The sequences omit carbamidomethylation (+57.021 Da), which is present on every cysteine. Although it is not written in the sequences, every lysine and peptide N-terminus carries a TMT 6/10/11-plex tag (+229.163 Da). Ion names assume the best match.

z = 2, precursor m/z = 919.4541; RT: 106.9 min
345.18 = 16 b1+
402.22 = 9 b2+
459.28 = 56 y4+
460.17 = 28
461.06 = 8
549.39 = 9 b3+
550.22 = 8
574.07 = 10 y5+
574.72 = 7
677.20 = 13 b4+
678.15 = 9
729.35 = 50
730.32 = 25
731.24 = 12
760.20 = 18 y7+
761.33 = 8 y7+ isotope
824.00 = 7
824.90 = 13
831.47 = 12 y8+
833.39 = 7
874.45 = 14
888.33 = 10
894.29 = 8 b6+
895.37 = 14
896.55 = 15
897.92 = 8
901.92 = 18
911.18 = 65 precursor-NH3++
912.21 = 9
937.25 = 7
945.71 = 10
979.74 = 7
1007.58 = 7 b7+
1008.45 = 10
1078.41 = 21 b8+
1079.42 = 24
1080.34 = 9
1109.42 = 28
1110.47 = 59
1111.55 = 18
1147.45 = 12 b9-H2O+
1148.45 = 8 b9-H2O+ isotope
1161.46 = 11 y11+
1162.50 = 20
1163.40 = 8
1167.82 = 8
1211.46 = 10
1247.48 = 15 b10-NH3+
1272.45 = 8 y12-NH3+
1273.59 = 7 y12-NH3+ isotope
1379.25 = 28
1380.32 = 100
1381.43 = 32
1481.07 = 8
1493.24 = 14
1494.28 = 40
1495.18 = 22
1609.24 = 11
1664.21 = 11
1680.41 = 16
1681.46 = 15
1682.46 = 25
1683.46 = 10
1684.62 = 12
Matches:
1. DGFQGCLASVDLNGR (high)
Modified residues: only the fixed ones; Elemental formula: C74[13C]4H125N22[15N]O26S; Mass error: -3.0 ppm; Matched intensity: 28%; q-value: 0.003; Stretches of unproven order: G5-C6, S9-V10, L12-R15

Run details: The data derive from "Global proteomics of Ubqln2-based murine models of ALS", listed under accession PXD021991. The study covers Homo sapiens and Mus musculus. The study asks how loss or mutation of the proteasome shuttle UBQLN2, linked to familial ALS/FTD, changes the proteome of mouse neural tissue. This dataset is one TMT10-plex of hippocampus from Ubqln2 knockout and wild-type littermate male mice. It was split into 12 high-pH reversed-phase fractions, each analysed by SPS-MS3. Conditions of this sample: material: hippocampus; tmt channels: Ubqln2 knockout and wild type littermates mixed; method: TMT10-plex SPS-MS3, Orbitrap Fusion; fraction: 3. The peptides result from digestion with trypsin. Dissociation method: CID. The fragment scans are low resolution (about ±0.5 m/z).